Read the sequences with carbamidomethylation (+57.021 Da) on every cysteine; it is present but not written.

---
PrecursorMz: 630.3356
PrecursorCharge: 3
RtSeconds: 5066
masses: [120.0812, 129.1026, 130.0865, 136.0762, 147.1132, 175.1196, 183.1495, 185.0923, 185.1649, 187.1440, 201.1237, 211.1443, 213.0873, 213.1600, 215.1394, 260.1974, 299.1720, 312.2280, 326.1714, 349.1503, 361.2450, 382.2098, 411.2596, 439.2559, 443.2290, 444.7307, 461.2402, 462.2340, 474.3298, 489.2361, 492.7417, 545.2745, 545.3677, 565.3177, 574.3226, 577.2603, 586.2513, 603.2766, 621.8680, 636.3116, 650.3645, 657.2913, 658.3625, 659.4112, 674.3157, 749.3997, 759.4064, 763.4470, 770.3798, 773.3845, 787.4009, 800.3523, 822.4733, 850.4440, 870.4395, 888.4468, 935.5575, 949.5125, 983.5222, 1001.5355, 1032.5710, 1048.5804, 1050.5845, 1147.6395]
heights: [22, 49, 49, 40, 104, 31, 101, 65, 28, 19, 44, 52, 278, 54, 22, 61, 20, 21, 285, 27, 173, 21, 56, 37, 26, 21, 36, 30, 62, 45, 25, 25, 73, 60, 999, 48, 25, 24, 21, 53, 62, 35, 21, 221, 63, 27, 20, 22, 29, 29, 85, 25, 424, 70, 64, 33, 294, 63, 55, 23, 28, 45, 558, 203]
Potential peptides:
#1 QRPDTDSIAAAIGYAALR, unlikely, 35%
#2 IVYDGARPVSIAAQPGM(ox)K, unlikely, 25%
The fragments do not clearly separate these candidates.
Peak assignments, assuming the first: 175.1196 y1, 650.3645 y6, 763.4470 y7, 800.3523 b7, 492.7417 b9++, 136.0762 imm. Y

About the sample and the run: Origin (species): Moorella thermoacetica ATCC 39073. The protease used was trypsin. Fragment spectra were generated by HCD and measured on Orbitrap Fusion Lumos.